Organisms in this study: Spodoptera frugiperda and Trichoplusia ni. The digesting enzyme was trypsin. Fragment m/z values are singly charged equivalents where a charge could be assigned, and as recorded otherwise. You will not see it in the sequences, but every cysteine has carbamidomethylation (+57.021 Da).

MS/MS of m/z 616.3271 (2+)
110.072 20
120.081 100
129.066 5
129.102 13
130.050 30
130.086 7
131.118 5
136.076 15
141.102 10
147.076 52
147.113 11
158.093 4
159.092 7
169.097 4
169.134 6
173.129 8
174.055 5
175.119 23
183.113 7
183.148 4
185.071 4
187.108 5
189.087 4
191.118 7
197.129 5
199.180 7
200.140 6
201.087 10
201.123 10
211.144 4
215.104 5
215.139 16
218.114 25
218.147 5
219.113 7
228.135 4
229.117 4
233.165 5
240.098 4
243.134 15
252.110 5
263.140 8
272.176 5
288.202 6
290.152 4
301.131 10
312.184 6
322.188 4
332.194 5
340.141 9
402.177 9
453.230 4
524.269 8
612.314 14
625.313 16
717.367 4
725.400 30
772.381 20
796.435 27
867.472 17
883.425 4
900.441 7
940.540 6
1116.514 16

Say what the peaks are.
- 147.076: y1 +Q
- 218.114: y2 +A
- 301.131: b2 +HY
- 402.177: b3 +T
- 612.314: b5 +PL
- 725.400: b6 +L
- 796.435: b7 +A
- 867.472: b8 +A
- 129.066: y1-H2O
- 130.050: y1-NH3
- 201.087: y2-NH3
- 183.148: internal PL-CO
- 191.118: internal AF-CO
- 211.144: internal PL
- 219.113: internal AF
- 290.152: internal AAF
- 110.072: imm H
- 120.081: imm F
- 136.076: imm Y

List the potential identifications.
HYTPLLAAFAQ
Conf.: 0.99

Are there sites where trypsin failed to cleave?
Missed sites: 0.

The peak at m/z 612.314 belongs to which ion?
Ion b5 is the peak at m/z 612.314: the first 5 residues (HYTPL), charge 1+.

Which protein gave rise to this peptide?
Protein krasavietz (LOC118277949, A0A9R0EQT0, Spodoptera frugiperda), residues 324 to 334; the same sequence is also encoded elsewhere (other genes: 1).